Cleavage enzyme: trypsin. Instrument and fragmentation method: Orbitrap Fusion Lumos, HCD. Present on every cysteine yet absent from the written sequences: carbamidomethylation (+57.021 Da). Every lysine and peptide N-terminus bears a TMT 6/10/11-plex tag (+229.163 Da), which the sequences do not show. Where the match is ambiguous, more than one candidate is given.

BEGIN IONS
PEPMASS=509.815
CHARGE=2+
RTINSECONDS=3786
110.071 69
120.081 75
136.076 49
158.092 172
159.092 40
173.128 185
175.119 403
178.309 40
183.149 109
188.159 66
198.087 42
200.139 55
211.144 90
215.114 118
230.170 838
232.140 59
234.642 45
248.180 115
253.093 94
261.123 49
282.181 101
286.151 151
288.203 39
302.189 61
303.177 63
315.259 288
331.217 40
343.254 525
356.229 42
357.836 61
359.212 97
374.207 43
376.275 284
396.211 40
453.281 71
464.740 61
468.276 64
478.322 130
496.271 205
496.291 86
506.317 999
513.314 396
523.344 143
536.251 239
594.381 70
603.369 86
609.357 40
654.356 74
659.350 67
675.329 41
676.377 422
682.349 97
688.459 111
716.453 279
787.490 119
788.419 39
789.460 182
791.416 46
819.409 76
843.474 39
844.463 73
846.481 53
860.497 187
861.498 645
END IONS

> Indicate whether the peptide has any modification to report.
Nope.

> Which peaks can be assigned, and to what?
[(136.076, "immonium Y"), (158.092, "y1-NH3"), (175.119, "y1"), (183.149, "int PI-CO"), (211.144, "int PI"), (215.114, "y2-NH3"), (230.170, "cleaved tag"), (232.140, "y2"), (261.123, "int YP"), (282.181, "int PIA"), (286.151, "y3-NH3"), (303.177, "y3"), (315.259, "a1"), (343.254, "b1"), (374.207, "int YPI"), (478.322, "a2"), (496.291, "y5-NH3"), (506.317, "b2"), (513.314, "y5"), (603.369, "b3"), (659.350, "y6-NH3"), (676.377, "y6"), (688.459, "a4"), (716.453, "b4"), (787.490, "b5")]

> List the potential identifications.
  LYPIAGR (secure)